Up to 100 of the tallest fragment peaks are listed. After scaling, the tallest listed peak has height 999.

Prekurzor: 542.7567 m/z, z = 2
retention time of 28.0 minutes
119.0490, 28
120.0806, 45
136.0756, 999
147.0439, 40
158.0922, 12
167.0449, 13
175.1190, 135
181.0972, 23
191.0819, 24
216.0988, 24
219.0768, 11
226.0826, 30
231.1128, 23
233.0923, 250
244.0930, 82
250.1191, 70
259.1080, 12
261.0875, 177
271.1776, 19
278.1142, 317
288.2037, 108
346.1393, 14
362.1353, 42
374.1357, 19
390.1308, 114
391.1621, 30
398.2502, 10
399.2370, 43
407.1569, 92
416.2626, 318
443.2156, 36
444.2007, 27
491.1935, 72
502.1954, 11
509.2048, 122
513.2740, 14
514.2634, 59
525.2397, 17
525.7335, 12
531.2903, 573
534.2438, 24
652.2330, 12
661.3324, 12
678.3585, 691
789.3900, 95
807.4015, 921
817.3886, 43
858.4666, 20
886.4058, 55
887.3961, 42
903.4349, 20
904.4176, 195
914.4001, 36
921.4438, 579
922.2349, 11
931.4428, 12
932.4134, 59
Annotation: y(1) = 175.12, y(2) = 288.20, y(3) = 416.26, y(4) = 531.29, y(5) = 678.36, y(6) = 807.40, y(7) = 921.44, b(2) = 278.11, b(3) = 407.16, y(1)-NH3 = 158.09, y(2)-NH3 = 271.18, y(3)-H2O = 398.25, y(3)-NH3 = 399.24, y(4)-H2O = 513.27, y(4)-NH3 = 514.26, y(5)-NH3 = 661.33, y(6)-H2O = 789.39, y(7)-H2O = 903.43, y(7)-NH3 = 904.42, b(2)-NH3 = 261.09, b(3)-NH3 = 390.13, b(5)-NH3 = 652.23, a(2) = 250.12, prec-NH3^2 = 534.24, int NE-CO = 216.10, int NE-H2O = 226.08, int NE = 244.09, int NEF = 391.16, immonium F = 120.08, immonium Y = 136.08
Peptide matches:
* YNEFDQLR [99%]
Mods: none
Elemental formula: C48H69N13O16
Share of listed intensity explained: 84%
Bonds covered: 7 of 7
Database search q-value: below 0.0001
Species: Ferrimicrobium acidiphilum

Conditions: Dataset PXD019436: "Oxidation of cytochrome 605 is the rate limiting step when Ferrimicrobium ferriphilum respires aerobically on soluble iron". The sample material stems from Ferrimicrobium acidiphilum DSM 19497. Recorded for this sample: strain: DSM 19497; material: cells. The proteins underwent trypsin digestion. Recorded with HCD fragmentation (instrument: Orbitrap Fusion).